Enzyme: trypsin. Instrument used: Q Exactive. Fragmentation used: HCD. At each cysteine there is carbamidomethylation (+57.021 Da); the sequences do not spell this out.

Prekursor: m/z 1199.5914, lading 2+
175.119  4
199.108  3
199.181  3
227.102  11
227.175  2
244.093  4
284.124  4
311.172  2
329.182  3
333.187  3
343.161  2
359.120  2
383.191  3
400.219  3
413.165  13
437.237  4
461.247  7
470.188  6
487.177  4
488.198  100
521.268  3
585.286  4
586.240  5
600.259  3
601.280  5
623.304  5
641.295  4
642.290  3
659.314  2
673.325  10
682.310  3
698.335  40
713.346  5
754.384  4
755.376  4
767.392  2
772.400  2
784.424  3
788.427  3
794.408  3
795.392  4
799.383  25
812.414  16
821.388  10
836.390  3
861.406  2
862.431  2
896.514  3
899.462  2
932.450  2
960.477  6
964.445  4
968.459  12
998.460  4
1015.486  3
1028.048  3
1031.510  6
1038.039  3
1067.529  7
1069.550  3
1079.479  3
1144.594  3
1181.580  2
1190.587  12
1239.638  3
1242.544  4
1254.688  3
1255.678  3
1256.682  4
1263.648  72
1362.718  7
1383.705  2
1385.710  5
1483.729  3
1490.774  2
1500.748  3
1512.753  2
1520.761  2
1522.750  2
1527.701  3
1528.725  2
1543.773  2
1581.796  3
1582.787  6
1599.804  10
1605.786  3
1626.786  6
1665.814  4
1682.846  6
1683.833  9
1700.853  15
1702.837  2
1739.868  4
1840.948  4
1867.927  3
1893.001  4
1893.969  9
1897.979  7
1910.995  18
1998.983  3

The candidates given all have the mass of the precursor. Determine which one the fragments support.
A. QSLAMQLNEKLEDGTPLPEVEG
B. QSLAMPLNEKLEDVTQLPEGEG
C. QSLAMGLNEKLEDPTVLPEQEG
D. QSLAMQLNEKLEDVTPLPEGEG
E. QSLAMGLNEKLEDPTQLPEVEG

D, i.e. QSLAMQLNEKLEDVTPLPEGEG. Matched b and y ions per candidate: 14 for A, 9 for B, 4 for C, 21 for D and 4 for E.

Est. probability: 0.99
Peak annotations: 488.20 = y5; 601.28 = y6; 698.34 = y7; 799.38 = y8; 1383.71 = y13; 1512.75 = y14; 1626.79 = y15; 1739.87 = y16; 1867.93 = y17; 1998.98 = y18; 329.18 = b3; 400.22 = b4; 659.31 = b6; 772.40 = b7; 1015.49 = b9; 1385.71 = b12; 1500.75 = b13; 1599.80 = b14; 1700.85 = b15; 899.46 = b16 2+; 1911.00 = b17; 244.09 = y3-H2O; 470.19 = y5-H2O; 311.17 = b3-H2O; 383.19 = b4-NH3; 642.29 = b6-NH3; 755.38 = b7-NH3; 998.46 = b9-NH3; 1239.64 = b11-NH3; 1581.80 = b14-H2O; 1582.79 = b14-NH3; 1682.85 = b15-H2O; 1683.83 = b15-NH3; 1893.97 = b17-NH3; 1190.59 = precursor-H2O 2+; 199.11 = int TP; 227.10 = int PE; 284.12 = int PEG; 413.17 = int PEGE; 437.24 = int PLPE; 623.30 = int PLPEGE